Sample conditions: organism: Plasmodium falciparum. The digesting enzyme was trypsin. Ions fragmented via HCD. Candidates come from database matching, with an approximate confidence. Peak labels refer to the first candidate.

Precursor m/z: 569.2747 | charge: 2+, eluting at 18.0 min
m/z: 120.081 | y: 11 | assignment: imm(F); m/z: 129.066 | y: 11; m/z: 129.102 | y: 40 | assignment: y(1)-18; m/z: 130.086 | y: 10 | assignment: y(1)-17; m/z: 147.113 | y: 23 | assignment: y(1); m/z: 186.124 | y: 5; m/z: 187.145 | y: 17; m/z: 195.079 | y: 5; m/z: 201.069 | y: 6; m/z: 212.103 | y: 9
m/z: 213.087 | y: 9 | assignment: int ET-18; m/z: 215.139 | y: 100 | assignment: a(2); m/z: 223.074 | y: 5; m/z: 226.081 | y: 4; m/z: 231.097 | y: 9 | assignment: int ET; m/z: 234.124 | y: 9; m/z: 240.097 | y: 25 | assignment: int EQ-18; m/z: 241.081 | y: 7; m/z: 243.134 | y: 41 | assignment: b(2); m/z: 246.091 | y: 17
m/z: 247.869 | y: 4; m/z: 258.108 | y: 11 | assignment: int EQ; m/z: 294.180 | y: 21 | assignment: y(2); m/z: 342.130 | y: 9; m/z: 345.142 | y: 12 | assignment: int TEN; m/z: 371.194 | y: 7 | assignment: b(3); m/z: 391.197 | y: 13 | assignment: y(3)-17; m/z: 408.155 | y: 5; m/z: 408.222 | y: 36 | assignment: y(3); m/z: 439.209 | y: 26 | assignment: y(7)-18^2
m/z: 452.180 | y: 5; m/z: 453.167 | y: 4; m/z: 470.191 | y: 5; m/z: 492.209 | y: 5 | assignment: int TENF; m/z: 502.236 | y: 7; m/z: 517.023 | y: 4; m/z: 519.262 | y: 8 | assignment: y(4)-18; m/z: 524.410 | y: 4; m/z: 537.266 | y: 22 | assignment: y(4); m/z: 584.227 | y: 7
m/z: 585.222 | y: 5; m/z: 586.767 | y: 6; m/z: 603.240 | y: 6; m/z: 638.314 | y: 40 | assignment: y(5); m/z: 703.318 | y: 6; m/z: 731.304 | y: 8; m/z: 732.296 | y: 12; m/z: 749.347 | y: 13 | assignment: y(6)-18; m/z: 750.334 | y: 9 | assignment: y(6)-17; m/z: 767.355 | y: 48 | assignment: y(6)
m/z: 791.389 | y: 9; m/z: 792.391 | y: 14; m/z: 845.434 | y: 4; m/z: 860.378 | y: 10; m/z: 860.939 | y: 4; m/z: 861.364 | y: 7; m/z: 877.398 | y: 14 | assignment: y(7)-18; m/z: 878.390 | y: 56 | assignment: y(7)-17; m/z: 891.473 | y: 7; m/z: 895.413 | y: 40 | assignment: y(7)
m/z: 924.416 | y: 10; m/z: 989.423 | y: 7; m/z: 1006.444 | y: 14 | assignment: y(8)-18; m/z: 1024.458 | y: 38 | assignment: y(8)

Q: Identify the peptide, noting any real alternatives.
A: IEQETENFK
Confidence in the match: 0.99
Other possibilities: n/a

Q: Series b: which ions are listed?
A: b2 and b3.

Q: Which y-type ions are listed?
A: y1, y2, y3, y4, y5, y6, y7 and y8.

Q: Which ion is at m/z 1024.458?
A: For m/z 1024.458, the assignment is y(8): the last 8 residues (EQETENFK), charge 1+.